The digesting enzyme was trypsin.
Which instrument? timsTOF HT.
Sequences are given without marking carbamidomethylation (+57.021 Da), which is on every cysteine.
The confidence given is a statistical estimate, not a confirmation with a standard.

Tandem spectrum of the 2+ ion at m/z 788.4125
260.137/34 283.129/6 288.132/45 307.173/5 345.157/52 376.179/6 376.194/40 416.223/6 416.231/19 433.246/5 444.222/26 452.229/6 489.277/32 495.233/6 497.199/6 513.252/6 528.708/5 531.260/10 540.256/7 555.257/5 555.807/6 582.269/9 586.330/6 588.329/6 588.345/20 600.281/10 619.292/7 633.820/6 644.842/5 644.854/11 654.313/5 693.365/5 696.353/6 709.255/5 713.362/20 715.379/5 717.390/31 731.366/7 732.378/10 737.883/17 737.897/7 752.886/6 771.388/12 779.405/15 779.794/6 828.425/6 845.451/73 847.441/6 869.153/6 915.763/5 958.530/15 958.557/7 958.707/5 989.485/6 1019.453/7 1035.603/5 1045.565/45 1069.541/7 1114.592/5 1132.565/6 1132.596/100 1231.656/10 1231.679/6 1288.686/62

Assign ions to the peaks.
376.19  y4
489.28  y5 +I
588.35  y6 +V
717.39  y7 +E
845.45  y8 +Q
958.53  y9 +I
1045.57  y10 +S
1132.60  y11 +S
1231.66  y12 +V
1288.69  y13 +G
644.84  y13(2+)
737.88  y14(2+) +W
288.13  b2 +TW
345.16  b3 +G
444.22  b4 +V
531.26  b5 +S
731.37  b7 +SI
828.43  y8-NH3
1114.59  y11-H2O
513.25  b5-H2O
600.28  b6-H2O
713.36  b7-H2O
1069.54  b10-H2O
260.14  a2
416.23  a4
779.41  prec-H2O(2+)

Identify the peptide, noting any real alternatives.
TWGVSSIQEVIGGSR [firm]